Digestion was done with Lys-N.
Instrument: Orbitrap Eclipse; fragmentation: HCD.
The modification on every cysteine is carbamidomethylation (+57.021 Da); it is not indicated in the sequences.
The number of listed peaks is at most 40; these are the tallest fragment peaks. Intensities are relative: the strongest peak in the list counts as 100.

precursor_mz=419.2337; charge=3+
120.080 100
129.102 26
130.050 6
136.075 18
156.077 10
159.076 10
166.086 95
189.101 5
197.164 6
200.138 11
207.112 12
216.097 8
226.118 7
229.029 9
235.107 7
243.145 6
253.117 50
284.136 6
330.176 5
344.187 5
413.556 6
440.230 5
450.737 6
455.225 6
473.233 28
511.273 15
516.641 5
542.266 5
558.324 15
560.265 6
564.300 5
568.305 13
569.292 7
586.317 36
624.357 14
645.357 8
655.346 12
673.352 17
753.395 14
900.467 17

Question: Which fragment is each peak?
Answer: 120.080 is Imm-F; 156.077 is y1; 226.118 is b2-NH3; 243.145 is b2; 284.136 is y2; 413.556 is parent-NH3^3; 450.737 is y7^2; 511.273 is y4; 564.300 is y9^2; 624.357 is y5; 753.395 is y6; 900.467 is y7

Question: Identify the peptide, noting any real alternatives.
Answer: KNLFELARQH (very high, 99%)